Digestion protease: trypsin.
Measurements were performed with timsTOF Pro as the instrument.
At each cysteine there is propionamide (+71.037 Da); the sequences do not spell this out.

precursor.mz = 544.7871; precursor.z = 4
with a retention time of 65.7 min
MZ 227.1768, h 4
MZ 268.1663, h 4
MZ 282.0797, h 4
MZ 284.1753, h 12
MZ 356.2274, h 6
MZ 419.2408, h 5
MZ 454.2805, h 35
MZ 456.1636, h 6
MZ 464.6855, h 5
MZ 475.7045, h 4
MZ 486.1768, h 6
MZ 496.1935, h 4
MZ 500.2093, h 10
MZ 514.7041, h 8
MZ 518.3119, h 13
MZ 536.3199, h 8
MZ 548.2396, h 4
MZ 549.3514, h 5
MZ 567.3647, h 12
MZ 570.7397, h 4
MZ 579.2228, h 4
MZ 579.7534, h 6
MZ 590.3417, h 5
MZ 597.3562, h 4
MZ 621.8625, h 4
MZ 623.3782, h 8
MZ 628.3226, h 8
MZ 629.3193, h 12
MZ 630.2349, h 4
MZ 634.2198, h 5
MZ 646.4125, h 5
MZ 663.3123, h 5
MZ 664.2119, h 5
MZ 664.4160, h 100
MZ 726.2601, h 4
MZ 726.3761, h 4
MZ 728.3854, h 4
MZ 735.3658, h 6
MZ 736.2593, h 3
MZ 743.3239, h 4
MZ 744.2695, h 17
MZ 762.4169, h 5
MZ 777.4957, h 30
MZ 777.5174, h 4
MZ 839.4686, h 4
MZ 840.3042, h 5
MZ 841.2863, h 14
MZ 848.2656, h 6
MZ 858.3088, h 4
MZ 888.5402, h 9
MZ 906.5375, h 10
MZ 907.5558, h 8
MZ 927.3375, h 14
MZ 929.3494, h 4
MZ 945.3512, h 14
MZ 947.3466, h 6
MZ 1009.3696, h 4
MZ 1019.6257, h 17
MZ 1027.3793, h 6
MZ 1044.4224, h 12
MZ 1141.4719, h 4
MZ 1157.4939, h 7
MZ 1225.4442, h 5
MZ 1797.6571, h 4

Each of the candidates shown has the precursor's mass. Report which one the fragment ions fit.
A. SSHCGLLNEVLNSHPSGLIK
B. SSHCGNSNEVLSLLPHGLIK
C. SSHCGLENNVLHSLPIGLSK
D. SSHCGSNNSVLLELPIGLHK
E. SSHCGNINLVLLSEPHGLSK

D, that is, SSHCGSNNSVLLELPIGLHK. b and y ions matched in the spectrum: 1 for A, 6 for B, 1 for C, 14 for D and 2 for E.

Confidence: 0.99
Explained peaks:
y2	284.1753
y4	454.2805
y5	567.3647
y6	664.4160
y7	777.4957
y8	906.5375
y9	1019.6257
b4	486.1768
b6	630.2349
b7	744.2695
b8	858.3088
b9	945.3512
b10	1044.4224
b11	1157.4939
y8-H2O	888.5402
b7-H2O	726.2601
b8-H2O	840.3042
b8-NH3	841.2863
b9-H2O	927.3375
b10-NH3	1027.3793
b11-NH3^2	570.7397
internal-LL	227.1768
internal-PIG	268.1663
internal-SHCG	456.1636
internal-PIGLH	518.3119